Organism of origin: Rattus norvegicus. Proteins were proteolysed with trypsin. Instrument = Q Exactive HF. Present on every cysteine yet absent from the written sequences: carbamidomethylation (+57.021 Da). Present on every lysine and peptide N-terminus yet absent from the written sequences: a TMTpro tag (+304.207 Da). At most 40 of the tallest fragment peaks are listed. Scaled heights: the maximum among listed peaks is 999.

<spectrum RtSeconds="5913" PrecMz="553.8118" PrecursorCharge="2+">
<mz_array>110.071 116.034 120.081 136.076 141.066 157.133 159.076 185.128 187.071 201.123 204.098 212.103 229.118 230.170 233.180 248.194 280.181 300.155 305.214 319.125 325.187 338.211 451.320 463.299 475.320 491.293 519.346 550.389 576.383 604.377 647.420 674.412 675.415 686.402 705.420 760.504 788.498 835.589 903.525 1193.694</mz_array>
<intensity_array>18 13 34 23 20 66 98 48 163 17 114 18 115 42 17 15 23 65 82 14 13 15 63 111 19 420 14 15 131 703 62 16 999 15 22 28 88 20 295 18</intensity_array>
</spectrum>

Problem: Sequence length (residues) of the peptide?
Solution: Residues: 7.

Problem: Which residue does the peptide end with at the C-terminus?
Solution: Residue: asparagine (N).

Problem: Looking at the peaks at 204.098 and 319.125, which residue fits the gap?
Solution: The gap amounts to 115.027; the matching residue is aspartate (D) at residue mass 115.027.

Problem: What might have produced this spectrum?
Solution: WLAIDAN, 0.95

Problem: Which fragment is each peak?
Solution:
116.034,y1-NH3
157.133,int(LA-CO)
185.128,int(LA)
187.071,y2-NH3
201.123,int(ID-CO)
204.098,y2
229.118,int(ID)
300.155,int(AID)
305.214,tag ion
319.125,y3
463.299,a1
491.293,b1
576.383,a2
604.377,b2
647.420,a3
675.415,b3
760.504,a4
788.498,b4
903.525,b5

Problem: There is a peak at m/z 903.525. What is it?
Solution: Ion: b5. m/z: 903.525. Corresponds to the first 5 residues (WLAID), charge 1+.

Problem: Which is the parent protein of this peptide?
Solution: Importin subunit beta-1 (Kpnb1, P52296), residues 79 to 85.

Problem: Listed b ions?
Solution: b1, b2, b3, b4 and b5.

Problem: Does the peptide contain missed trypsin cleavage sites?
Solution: No missed sites.